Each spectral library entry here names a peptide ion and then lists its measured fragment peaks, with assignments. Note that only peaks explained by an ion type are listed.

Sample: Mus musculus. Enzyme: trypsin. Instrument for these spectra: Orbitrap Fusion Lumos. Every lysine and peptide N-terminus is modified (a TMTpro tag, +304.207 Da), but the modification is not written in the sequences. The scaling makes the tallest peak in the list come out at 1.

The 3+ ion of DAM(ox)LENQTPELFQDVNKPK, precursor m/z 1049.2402
199.1071:0.060 "internal TP"
227.1025:0.150 "internal PE"
243.1088:0.048 "internal NQ"
305.2141:0.251 "intact tag"
340.1864:0.088 "internal PEL"
392.2471:0.050 "a1"
420.2417:0.297 "b1"
451.3197:0.178 "y1"
463.2846:0.034 "a2"
487.2552:0.041 "internal PELF"
490.8413:0.048 "y3++"
491.2783:0.181 "b2"
530.3630:0.037 "y2-H2O"
548.3724:1.000 "y2"
574.3155:0.175 "b3-CH4SO"
638.3132:0.234 "b3"
646.4166:0.037 "internal VNK"
687.3992:0.170 "b4-CH4SO"
723.4022:0.045 "a4"
730.3414:0.062 "internal PELFQD"
751.3970:0.142 "b4"
816.4416:0.181 "b5-CH4SO"
880.4412:0.190 "b5"
930.4857:0.136 "b6-CH4SO"
980.6754:0.125 "y3"
994.4832:0.091 "b6"
1058.5422:0.119 "b7-CH4SO"
1094.7173:0.165 "y4"
1122.5416:0.171 "b7"
1159.5887:0.154 "b8-CH4SO"
1193.7876:0.140 "y5"
1205.5817:0.069 "b8-H2O"
1223.5868:0.156 "b8"
1308.8127:0.107 "y6"
1436.8710:0.055 "y7"
1583.9409:0.077 "y8"
1923.1184:0.161 "y11"
Probability correct: 99%

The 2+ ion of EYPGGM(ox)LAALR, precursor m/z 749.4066
158.0922:0.113 "y1-NH3"
175.1189:0.646 "y1"
271.1763:0.107 "y2-NH3"
288.2030:0.055 "y2"
305.2143:0.229 "intact tag"
342.2135:0.074 "y3-NH3"
359.2412:0.056 "y3"
406.2619:0.168 "a1"
430.2773:0.106 "y4"
434.2572:1.000 "b1"
543.3618:0.147 "y5"
569.3262:0.335 "a2"
597.3204:0.600 "b2"
740.4448:0.059 "y8-CH4SO"
808.4152:0.349 "b5"
837.4930:0.853 "y9-CH4SO"
891.4533:0.355 "b6-CH4SO"
901.4930:0.138 "y9"
955.4510:0.303 "b6"
1000.5557:0.766 "y10-CH4SO"
1004.5319:0.058 "b7-CH4SO"
1064.5515:0.131 "y10"
1075.5730:0.120 "b8-CH4SO"
1146.6107:0.125 "b9-CH4SO"
Probability correct: 99%

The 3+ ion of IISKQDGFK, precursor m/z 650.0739
120.0806:0.098 "immonium F"
305.2142:0.721 "intact tag"
390.3031:0.335 "a1"
418.2984:1.000 "b1"
451.3195:0.816 "y1"
525.8610:0.168 "b4++"
531.3821:0.430 "b2"
589.8898:0.109 "b5++"
598.3875:0.099 "y2"
655.4089:0.893 "y3"
665.9034:0.107 "y6++"
675.9137:0.098 "b7++"
763.4310:0.085 "internal SKQD"
770.4343:0.245 "y4"
898.4998:0.183 "y5"
1293.8013:0.618 "b6"
1417.8275:0.260 "y7"
1530.9087:0.377 "y8"
Probability correct: 99%

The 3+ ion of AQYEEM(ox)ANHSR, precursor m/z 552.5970
110.0710:0.110 "immonium H"
136.0756:0.799 "immonium Y"
158.0923:0.023 "y1-NH3"
175.1188:0.152 "y1"
231.0977:0.025 "internal EE-CO"
241.0816:0.037 "internal EE-H2O"
244.1402:0.017 "y2-H2O"
252.1090:0.045 "internal NH"
259.0746:0.020 "internal EM(ox)-H2O"
259.0923:0.028 "internal EE"
262.1510:0.184 "y2"
265.1183:0.031 "internal YE-CO"
277.0857:0.025 "internal EM(ox)"
293.1130:0.060 "internal YE"
305.2144:0.094 "intact tag"
323.1460:0.021 "internal ANH"
348.2568:0.105 "a1"
376.2517:0.644 "b1"
382.1836:0.048 "y3-NH3"
399.2099:0.189 "y3"
476.3154:0.119 "a2"
496.2271:0.072 "y4-NH3"
504.3104:1.000 "b2"
513.2529:0.194 "y4"
567.2652:0.045 "y5-NH3"
584.2901:0.296 "y5"
639.3786:0.140 "a3"
650.3470:0.048 "b3-NH3"
667.3253:0.211 "y6-CH4SO"
667.3750:0.278 "b3"
731.3251:0.076 "y6"
796.3694:0.174 "y7-CH4SO"
842.3567:0.028 "y7-H2O"
860.3691:0.049 "y7"
925.4170:0.100 "y8-CH4SO"
971.4014:0.016 "y8-H2O"
989.4095:0.017 "y8"
1088.4755:0.051 "y9-CH4SO"
Probability correct: 99%

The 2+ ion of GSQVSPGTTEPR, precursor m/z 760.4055
175.1178:0.187 "y1"
238.1153:0.055 "internal PGT-H2O"
255.1435:0.196 "y2-NH3"
256.1264:0.049 "internal PGT"
272.1700:1.000 "y2"
305.2130:0.120 "intact tag"
362.2343:0.067 "b1"
401.2113:0.057 "y3"
449.2650:0.076 "b2"
486.2147:0.075 "internal PGTTE"
577.3209:0.234 "b3"
676.3898:0.223 "b4"
740.3536:0.086 "y7-NH3"
751.3971:0.120 "prec-H2O++"
757.3774:0.154 "y7"
763.4205:0.289 "b5"
844.4080:0.158 "y8"
943.4817:0.088 "y9"
1158.5719:0.063 "y11"
1248.6243:0.103 "b10"
Probability correct: 99%